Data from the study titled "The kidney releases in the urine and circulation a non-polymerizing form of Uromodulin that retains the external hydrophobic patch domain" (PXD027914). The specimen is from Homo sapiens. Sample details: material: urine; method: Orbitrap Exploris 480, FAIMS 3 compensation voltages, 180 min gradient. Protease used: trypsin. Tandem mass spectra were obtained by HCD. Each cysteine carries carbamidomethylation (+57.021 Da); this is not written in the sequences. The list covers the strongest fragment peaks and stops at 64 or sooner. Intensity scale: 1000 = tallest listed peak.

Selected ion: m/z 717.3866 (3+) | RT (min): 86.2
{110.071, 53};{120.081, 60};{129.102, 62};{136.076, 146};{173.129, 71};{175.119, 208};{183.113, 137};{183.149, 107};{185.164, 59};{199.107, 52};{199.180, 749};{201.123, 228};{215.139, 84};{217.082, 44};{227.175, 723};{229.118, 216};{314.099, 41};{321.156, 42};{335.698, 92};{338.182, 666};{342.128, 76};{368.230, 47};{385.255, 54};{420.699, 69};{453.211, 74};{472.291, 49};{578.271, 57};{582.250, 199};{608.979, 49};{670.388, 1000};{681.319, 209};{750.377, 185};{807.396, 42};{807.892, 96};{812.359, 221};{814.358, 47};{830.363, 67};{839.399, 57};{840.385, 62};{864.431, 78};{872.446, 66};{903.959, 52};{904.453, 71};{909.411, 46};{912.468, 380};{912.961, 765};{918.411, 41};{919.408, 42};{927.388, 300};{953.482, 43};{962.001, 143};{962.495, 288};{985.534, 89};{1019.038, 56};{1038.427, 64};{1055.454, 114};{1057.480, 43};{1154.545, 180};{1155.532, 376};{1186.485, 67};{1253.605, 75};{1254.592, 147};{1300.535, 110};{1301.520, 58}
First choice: IIVPLN[Deamidated]NREN[Deamidated]ISDPTSPLR, low; IIVPLN[Deamidated]N[Deamidated]RENISDPTSPLR, very low
The site of the modification is ambiguous.
Protein: Immunoglobulin J chain (JCHAIN, P01591)
Location: 62-80
Precursor neutral mass: 2149.138 Da
What each peak is for the first candidate: 670.39 (y6+), 912.96 (y16++), 199.18 (a2+), 227.18 (b2+), 962.50 (y17++), 201.12 (int. IS), 229.12 (int. LN[Deamidated]), 175.12 (y1+), 750.38 (y13++), 183.11 (int. IS-H2O), 807.89 (y14++), 335.70 (y6++), 985.53 (y9+), 864.43 (y15++), 904.45 (y16-NH3++), 173.13 (int. IS-CO), 872.45 (y8+), 1019.04 (y18++), 385.26 (y3+), 903.96 (y16-H2O++), 199.11 (int. PT), 608.98 (y16+++), 472.29 (y4+), 368.23 (y3-NH3+), 953.48 (y17-H2O++)